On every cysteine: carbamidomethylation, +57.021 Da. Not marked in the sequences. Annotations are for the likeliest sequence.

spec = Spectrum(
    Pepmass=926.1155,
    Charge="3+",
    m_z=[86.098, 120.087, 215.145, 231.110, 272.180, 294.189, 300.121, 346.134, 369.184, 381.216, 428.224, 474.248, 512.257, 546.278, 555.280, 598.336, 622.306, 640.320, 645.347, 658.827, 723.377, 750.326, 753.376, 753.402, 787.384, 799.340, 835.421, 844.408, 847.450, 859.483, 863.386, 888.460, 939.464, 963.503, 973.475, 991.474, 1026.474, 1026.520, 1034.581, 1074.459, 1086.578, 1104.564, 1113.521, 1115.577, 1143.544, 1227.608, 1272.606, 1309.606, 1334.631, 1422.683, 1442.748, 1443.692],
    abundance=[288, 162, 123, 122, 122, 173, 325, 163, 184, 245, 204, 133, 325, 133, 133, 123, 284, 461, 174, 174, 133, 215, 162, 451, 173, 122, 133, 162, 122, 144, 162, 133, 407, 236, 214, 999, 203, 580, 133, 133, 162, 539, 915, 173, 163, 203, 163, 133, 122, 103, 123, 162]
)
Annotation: 381.216 y3 +SFK, 512.257 y4 +M, 640.320 y5 +Q, 753.402 y6 +I, 939.464 y7 +W, 1026.520 y8 +S, 1113.521 y9 +S, 787.384 b7, 844.408 b8 +G, 991.474 b9 +F, 1104.564 b10 +L, 1334.631 b12 +TE, 622.306 y5-H2O, 973.475 b9-H2O, 658.827 b12-H2O++, 86.098 L/I immonium
Assignment: KIDLDSDGFLTESELSSWIQMSFK (confidence 99%)
Mods: none; Theoretical neutral mass: 2775.3313 Da; Precursor mass error: -2.4 ppm; Matched intensity: 53%; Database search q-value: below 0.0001; Protein match: Reticulocalbin-2 (RCN2, Q14257); Residues: 72-95; Species: Homo sapiens; Measured neutral mass: 2775.325 Da; Residues whose order the peaks leave open: K1-D7, T11-E12, S13-L15, S22-K24

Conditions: Species sampled: Homo sapiens. Tryptic peptides from 4 µg cell lysate, injected onto 2 m monolithic silica C18 capillary column (100 µm i.d.), 8 h gradient at 500 nL/min, TripleTOF 5600. Sample details: material: induced pluripotent stem cells; strain: 32R1-P32. Digested with trypsin. The instrument was TripleTOF 5600.